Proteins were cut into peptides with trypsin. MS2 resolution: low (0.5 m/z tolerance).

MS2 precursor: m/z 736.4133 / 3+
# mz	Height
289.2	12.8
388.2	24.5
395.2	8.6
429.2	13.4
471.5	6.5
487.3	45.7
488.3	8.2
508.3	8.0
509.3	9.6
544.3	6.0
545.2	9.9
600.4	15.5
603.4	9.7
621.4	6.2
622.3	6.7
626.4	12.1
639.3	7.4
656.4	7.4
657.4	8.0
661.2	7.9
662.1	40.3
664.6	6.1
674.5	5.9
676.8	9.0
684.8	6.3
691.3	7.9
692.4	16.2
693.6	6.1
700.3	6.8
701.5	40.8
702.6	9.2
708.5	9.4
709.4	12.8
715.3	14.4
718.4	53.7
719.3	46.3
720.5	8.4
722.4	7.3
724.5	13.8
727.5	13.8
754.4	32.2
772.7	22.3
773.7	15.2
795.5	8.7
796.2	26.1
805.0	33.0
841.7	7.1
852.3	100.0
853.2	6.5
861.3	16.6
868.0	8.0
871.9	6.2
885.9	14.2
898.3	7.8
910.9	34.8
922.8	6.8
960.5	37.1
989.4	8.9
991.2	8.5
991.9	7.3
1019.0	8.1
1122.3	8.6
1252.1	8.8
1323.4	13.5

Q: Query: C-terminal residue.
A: R = arginine.

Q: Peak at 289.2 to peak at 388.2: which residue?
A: The gap amounts to 99.0; the matching residue is valine (V) at residue mass 99.1.

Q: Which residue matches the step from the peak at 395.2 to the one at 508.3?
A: The gap equals 113.1 and corresponds to leucine or isoleucine (L/I), which has a residue mass of 113.1.

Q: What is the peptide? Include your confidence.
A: PLAIIAEDVEAEALATLVVNR (99%)

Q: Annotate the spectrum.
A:
* 289.2 = y2
* 388.2 = y3
* 395.2 = b4
* 487.3 = y4
* 488.3 = y4 isotope
* 508.3 = b5
* 600.4 = y5
* 626.4 = b12++
* 662.1 = b13++
* 701.5 = y6
* 702.6 = y6 isotope
* 708.5 = b7
* 709.4 = b14-H2O++
* 718.4 = b14++
* 754.4 = b15++
* 795.5 = a8 or b16-H2O++
* 861.3 = b17++
* 910.9 = b18++
* 960.5 = b19++